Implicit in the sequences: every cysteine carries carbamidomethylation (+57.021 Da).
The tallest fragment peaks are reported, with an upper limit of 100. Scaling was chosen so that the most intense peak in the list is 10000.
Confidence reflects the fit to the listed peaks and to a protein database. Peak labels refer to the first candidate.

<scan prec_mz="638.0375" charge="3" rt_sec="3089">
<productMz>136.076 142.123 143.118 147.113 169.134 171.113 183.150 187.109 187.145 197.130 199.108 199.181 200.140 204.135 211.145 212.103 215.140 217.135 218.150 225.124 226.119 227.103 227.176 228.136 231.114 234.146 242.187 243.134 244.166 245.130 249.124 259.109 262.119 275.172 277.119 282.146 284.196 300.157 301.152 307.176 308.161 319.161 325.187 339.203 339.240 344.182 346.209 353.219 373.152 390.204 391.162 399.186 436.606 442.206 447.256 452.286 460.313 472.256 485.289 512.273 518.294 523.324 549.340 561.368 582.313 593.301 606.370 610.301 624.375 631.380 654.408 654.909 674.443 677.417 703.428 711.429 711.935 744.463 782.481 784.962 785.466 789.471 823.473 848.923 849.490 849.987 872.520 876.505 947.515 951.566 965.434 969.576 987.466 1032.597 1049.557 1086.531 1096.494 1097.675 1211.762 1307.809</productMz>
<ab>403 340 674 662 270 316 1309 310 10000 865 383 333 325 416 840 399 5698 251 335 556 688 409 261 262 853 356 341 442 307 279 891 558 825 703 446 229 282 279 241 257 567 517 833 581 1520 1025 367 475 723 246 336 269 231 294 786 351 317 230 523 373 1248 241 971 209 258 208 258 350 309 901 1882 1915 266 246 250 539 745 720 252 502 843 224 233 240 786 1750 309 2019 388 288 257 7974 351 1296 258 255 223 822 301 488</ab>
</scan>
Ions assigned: 187.145 a(2) | 969.576 y(10) | 215.140 b(2) | 654.909 y(13)(2+) M+1 | 654.408 y(13)(2+) | 339.240 internal-PLK | 183.150 internal-PL-CO | 518.294 y(6) | 344.182 b(3) | 549.340 y(11)(2+) | 631.380 y(7) | 249.124 internal-EF-CO | 197.130 b(2)-H2O | 785.466 y(15)(2+) M+1 | 211.145 internal-PL | 325.187 internal-NPL | 262.119 internal-FN | 1097.675 y(11) | 447.256 y(5) | 849.490 y(16)(2+) | 711.935 y(14)(2+) M+1 | 373.152 internal-EFN-H2O | 744.463 y(8) | 275.172 y(3) | 226.119 internal-PQ | 147.113 y(1) | 339.203 internal-PQI | 259.109 internal-EF-H2O | 225.124 internal-LE-H2O | 711.429 y(14)(2+) | 485.289 y(10)(2+) | 784.962 y(15)(2+) | 1307.809 y(13) | 277.119 internal-EF | 243.134 internal-LE | 212.103 internal-NP | 346.209 y(4) | 452.286 internal-PQIL | 242.187 internal-LK | 391.162 internal-EFN | 218.150 y(2) | 199.181 internal-IL-CO | 200.140 y(2)-H2O | 624.375 internal-PQILAT | 872.520 y(9) | 951.566 y(10)-H2O | 227.176 internal-IL | 390.204 internal-LEF | 301.152 internal-ATAG | 523.324 internal-PQILA | 472.256 internal-FNPL
Interpretation: TLEFNPLKPQILATAGAK
Conf.: confident
Modified residues: none
Elemental formula: C88H146N22O25
Theoretical neutral mass: 1911.0829 Da
Intensity explained: 74%
Bonds covered: 15 of 17
Protein: Protein transport protein SEC31 (FUG_LOCUS356255, A0A2H3G5T3)
Neutral mass: 1911.091 Da
Stretches of unproven order: T1-L2, P6-L7

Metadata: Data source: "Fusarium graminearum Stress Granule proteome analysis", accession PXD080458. The sample was taken from Fusarium graminearum. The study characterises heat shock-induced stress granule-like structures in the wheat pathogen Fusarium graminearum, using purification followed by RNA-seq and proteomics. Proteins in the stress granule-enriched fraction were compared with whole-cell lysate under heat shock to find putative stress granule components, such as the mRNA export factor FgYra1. Sample details: extract: stress granule-enriched fraction. Protease: trypsin. MS used: Q Exactive.